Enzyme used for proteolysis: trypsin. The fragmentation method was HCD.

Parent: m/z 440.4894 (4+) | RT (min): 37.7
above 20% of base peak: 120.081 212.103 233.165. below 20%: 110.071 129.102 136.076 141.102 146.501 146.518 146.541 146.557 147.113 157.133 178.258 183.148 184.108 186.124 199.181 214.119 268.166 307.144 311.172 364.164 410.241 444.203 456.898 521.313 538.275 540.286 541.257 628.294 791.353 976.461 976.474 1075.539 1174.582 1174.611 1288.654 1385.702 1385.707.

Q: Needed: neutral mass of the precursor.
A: 1757.928 Da [(m/z − 1.00728) × 4].

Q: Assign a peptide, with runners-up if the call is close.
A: FIIPNVVK[Carbamidomethyl]YSPHC[Carbamidomethyl]K
Probability: 90%

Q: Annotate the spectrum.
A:
* 147.113 = y1
* 307.144 = y2
* 444.203 = y3
* 541.257 = y4
* 628.294 = y5
* 791.353 = y6
* 976.461 = y7
* 1075.539 = y8
* 538.275 = y8++
* 1174.611 = y9
* 1288.654 = y10
* 1385.702 = y11
* 129.102 = y1-H2O
* 233.165 = a2
* 184.108 = internal PN-CO
* 186.124 = internal NV-CO
* 212.103 = internal PN
* 214.119 = internal NV
* 311.172 = internal PNV
* 410.241 = internal PNVV
* 110.071 = immonium H
* 120.081 = immonium F
* 136.076 = immonium Y